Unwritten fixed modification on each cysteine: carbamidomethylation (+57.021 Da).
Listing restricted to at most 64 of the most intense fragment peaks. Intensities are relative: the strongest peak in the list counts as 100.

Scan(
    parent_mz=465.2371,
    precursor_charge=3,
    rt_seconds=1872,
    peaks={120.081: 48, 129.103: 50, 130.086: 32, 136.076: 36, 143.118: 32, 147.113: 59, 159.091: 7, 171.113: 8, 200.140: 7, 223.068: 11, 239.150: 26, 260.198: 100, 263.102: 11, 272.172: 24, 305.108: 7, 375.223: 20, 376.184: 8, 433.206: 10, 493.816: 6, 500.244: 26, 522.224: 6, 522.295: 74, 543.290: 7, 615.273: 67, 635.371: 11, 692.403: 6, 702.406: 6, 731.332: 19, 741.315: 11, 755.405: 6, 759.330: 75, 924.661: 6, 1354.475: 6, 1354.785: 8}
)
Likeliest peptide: VREDDSGIFDIK
Match confidence: near certain
Molecular formula: C60H96N16O22; Calculated mass: 1392.6885 Da; Precursor error: +0.7 ppm; Intensity explained: 82%; Backbone bonds with an ion: 8 of 11; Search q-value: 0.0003; Protein match: Aspartate-semialdehyde dehydrogenase (SMACR_01246, A0A8S8ZET6); Taxon: Sordaria macrospora; Residues the ladder does not order: V1-D4
Fragment annotation: y1+ (147.113); y2+ (260.198); y3+ (375.223); y4+ (522.295); y5+ (635.371); y6+ (692.403); b4+ (500.244); b5+ (615.273); b7+ (759.330); y1-H2O+ (129.103); y1-NH3+ (130.086); b2-NH3+ (239.150); b7-H2O+ (741.315); a7+ (731.332); internal-GI-CO (143.118); internal-GI (171.113); internal-FD (263.102); internal-GIFD (433.206); imm(F) (120.081)

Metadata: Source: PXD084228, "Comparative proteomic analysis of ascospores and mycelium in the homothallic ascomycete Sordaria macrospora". Sample source (organism): Sordaria macrospora. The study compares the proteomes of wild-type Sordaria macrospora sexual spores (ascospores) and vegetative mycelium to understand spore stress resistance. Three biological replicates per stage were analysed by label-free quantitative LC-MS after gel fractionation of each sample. The sample: genotype: wild type; medium: SWG medium. Digestion: trypsin. Instrument and fragmentation method: Q Exactive HF, HCD.